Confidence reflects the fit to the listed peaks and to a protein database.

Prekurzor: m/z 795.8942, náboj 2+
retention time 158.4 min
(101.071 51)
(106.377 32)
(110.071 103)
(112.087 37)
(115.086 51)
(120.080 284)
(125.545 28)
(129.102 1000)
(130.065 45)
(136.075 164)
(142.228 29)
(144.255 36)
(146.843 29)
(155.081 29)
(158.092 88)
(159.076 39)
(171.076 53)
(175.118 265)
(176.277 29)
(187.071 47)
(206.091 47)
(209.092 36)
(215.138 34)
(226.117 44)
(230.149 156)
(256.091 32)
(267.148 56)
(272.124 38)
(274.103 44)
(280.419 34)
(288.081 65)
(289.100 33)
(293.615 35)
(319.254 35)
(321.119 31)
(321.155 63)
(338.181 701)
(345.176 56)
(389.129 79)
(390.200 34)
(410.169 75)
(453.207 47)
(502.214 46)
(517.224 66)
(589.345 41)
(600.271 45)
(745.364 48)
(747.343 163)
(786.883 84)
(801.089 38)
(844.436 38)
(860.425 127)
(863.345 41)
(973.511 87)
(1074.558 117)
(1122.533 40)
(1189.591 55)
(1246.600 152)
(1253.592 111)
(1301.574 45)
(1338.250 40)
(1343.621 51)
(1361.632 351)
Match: TKDGDTLIFFDYR
Estimated probability: 0.99
Modified residues: none; Precursor error: +0.8 ppm; Neutral mass: 1589.774 Da
Fragment assignments: R-NH3 immonium (112.087), F immonium (120.080), Y immonium (136.075), y1-NH3 (158.092), y1 (175.118), internal-TL (215.138), b2 (230.149), internal-GDT-H2O (256.091), internal-GDT (274.103), internal-DGD (288.081), y2-NH3 (321.155), y2 (338.181), b3 (345.176), internal-DGDT (389.129), internal-FFD (410.169), y3 (453.207), b5 (517.224), y4 (600.271), y12 2+ (745.364), y5 (747.343), precursor-H2O 2+ (786.883), b8 (844.436), y6 (860.425), y7 (973.511), y8 (1074.558), y9 (1189.591), y10 (1246.600), b11 (1253.592), y11-H2O (1343.621), y11 (1361.632)

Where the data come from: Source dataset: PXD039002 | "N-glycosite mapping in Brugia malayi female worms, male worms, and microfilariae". Origin (species): Brugia malayi. Conditions of this sample: material: whole worms; time: adult male; treatment: PNGase F deglycosylation in 18O water; extract: total tryptic peptides (no enrichment). The digesting enzyme was trypsin. Acquired on Q Exactive.